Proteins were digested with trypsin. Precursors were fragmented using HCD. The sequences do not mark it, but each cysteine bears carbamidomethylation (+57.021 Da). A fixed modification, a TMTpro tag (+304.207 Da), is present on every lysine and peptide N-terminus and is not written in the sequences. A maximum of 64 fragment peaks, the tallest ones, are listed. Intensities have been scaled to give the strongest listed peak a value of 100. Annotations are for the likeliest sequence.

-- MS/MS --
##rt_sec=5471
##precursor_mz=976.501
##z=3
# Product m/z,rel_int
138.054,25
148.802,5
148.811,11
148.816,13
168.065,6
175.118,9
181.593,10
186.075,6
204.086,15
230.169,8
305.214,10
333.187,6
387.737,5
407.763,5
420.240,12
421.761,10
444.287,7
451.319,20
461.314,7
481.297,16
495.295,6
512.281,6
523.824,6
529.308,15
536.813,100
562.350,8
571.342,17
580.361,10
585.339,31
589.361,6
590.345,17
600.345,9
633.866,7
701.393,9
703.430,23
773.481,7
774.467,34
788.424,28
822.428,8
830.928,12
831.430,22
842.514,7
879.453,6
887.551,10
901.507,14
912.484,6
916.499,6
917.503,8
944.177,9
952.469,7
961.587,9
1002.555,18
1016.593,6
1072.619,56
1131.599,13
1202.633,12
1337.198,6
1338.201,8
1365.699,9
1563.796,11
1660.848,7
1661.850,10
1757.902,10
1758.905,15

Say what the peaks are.
y1 +R: 175.118
y3 +AS: 333.187
y5 +PV: 529.308
y6 +A: 600.345
y7 +T: 701.393
y8 +S: 788.424
y9 +L: 901.507
y10 +T: 1002.555
y11 +E: 1131.599
y12 +A: 1202.633
y13 +Y: 1365.699
y15 +PT: 1563.796
y16 +P: 1660.848
y16^2: 830.928
y17 +P: 1757.902
y17^2: 879.453
b1 +R: 461.314
b5: 842.514
b5^2: 421.761
b6^2 +F: 495.295
y5-NH3: 512.281
b7-H3PO4: 1072.619
b7-H3PO4^2: 536.813
b8-H3PO4^2: 585.339
b9-H3PO4^2: 633.866
tag ion: 305.214
y16^2 13C: 831.430
y16 13C: 1661.850
y17 13C: 1758.905

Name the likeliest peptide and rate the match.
{"RPLGNFT(ph)PPPTYAETLSTAPVASR": 0.99}

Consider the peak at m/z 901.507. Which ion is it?
m/z 901.507 represents y9, namely the last 9 residues (LSTAPVASR), charge 1+.

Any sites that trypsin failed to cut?
Zero.

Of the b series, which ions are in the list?
b1, b5 and b6.